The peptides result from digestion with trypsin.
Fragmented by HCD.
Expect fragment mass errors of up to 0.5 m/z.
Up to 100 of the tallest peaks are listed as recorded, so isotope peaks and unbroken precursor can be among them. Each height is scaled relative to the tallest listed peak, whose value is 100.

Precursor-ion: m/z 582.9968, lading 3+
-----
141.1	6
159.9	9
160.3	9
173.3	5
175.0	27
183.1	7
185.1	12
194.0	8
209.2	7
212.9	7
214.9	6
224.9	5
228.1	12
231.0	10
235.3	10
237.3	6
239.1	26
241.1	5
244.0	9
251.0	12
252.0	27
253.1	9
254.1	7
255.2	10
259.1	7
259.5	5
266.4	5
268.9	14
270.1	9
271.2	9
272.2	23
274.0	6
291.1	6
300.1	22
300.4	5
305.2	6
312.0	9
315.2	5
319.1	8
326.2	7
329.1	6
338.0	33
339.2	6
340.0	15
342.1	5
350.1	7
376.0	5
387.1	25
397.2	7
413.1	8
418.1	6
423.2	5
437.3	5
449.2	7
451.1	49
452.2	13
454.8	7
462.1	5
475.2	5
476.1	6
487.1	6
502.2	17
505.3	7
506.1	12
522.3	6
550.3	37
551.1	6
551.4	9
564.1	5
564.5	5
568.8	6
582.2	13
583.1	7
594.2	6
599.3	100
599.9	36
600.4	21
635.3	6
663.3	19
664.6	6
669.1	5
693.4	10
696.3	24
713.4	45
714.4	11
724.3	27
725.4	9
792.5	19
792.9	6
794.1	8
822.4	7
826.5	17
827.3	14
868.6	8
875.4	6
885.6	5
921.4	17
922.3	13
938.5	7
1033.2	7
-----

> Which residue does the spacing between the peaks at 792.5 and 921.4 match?
The gap equals 128.9 and corresponds to glutamate (E), which has a residue mass of 129.0.

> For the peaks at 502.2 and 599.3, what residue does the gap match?
The gap amounts to 97.1; the matching residue is proline (P) at residue mass 97.1.

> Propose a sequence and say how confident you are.
THVLVLEELNPDVLR
ID confidence: confident

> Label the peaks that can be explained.
y5+ (599.3), b4+ (451.1), y6+ (713.4), b5+ (550.3), b3+ (338.0), y1+ (175.0), b2+ (239.1), y3+ (387.1), y6-NH3+ or y12-H2O++ (696.3), y5++ (300.1), b7+ (792.5), b6+ (663.3), b8+ (921.4), y4+ (502.2), y7+ (826.5), b4+ isotope (452.2), b8+ isotope (922.3), y6+ isotope (714.4), y2-NH3+ (271.2)

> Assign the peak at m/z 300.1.
m/z 300.1: y5++, the last 5 residues (PDVLR), charge 2+.

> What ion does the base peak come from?
Ion: y5+. m/z: 599.3. Corresponds to the last 5 residues (PDVLR), charge 1+.

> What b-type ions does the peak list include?
b2, b3, b4, b5, b6, b7 and b8.

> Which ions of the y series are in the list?
y1, y3, y4, y5, y6 and y7.